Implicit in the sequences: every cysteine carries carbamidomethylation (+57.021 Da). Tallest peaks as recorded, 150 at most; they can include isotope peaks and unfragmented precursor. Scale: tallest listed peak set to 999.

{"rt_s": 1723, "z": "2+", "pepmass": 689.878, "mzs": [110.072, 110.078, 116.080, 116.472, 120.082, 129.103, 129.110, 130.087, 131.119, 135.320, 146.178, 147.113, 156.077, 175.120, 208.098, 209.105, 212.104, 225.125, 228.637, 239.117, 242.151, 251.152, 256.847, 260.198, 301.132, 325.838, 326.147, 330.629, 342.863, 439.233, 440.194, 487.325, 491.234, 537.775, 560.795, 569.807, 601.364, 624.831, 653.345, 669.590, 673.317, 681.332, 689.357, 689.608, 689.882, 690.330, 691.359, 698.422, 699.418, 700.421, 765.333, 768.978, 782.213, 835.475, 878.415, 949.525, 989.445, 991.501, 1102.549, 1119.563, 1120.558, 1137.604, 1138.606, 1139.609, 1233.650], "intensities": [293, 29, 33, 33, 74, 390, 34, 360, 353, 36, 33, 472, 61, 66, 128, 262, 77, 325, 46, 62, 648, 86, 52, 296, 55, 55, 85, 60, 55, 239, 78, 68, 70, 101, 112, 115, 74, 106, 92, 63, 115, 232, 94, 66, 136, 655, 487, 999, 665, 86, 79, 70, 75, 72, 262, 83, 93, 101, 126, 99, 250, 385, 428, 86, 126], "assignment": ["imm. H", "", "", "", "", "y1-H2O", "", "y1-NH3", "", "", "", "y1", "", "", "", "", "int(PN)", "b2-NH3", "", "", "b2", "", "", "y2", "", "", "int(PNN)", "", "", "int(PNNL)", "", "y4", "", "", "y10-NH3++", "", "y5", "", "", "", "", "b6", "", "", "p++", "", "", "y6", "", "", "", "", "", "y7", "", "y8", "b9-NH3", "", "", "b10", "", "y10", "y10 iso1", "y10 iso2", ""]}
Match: LQSTNHPNNLLK (confident, 99%)
PTMs: none
Share of listed intensity explained: 52%
Organism: Homo sapiens
Neutral mass: 1377.741 Da

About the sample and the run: Taxon: Homo sapiens. Protease: trypsin. Fragmentation mode: HCD.